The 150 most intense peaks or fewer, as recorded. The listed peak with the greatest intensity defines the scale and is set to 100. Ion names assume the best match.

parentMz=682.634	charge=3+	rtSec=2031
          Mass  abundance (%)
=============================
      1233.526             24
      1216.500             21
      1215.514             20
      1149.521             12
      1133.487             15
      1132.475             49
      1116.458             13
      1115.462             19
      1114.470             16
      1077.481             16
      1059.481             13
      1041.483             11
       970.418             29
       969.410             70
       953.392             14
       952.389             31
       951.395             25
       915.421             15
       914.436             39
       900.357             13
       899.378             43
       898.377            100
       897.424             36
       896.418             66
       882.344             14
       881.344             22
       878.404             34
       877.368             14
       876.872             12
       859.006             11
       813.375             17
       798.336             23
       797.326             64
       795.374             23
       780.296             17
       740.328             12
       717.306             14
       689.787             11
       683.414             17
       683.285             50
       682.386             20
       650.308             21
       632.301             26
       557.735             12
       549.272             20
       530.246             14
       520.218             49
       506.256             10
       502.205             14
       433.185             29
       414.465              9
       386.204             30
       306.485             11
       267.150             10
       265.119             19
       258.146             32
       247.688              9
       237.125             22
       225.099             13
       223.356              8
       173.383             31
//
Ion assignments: 898.377 y7, 969.410 y8, 896.418 b8-H2O, 797.326 y6, 1132.475 y9, 520.218 y4, 899.378 y7 isotope, 914.436 b8, 897.424 b8-H2O isotope, 258.146 b3, 952.389 y8-NH3, 386.204 b4, 433.185 y3, 970.418 y8 isotope, 632.301 b6-H2O, 951.395 y8-H2O, 1233.526 y10, 795.374 b7-H2O, 798.336 y6 isotope, 237.125 internal YT-CO, 881.344 y7-NH3, 650.308 b6, 1216.500 y10-NH3, 549.272 b5, 1215.514 y10-H2O, 1115.462 y9-NH3, 265.119 internal YT, 813.375 b7, 780.296 y6-NH3, 1077.481 b9, 1114.470 y9-H2O, 1133.487 y9 isotope, 953.392 y8-NH3 isotope, 882.344 y7-NH3 isotope, 502.205 y4-H2O, 1059.481 b9-H2O, 225.099 internal SH, 1116.458 y9-NH3 isotope, 740.328 y12-H2O^2, 557.735 y9-H2O^2, 689.787 y11-H2O^2
Likeliest peptide: SGLQYTYTYATNYSHNY
Match probability: 99%
Competing matches: none
Modified residues: none | Formula: C93H124N22O31 | Explained intensity: 78% | Backbone bonds with an ion: 11 of 16 | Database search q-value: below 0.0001 | Source protein: Leucine-specific-binding protein (livK, A0A0D8FQH3) | Location: 289-305 | Neutral mass: 2044.880 Da | Peptide ends: one end was not made by the enzyme | Residues the ladder does not order: S1-L3, N12-Y13, H15-Y17

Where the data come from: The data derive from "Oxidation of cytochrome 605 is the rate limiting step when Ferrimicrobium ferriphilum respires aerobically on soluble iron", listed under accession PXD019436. The sample comes from Ferrimicrobium acidiphilum DSM 19497. The sample: strain: DSM 19497; material: cells. Protease used: trypsin. MS/MS on Orbitrap Fusion, fragmentation by HCD.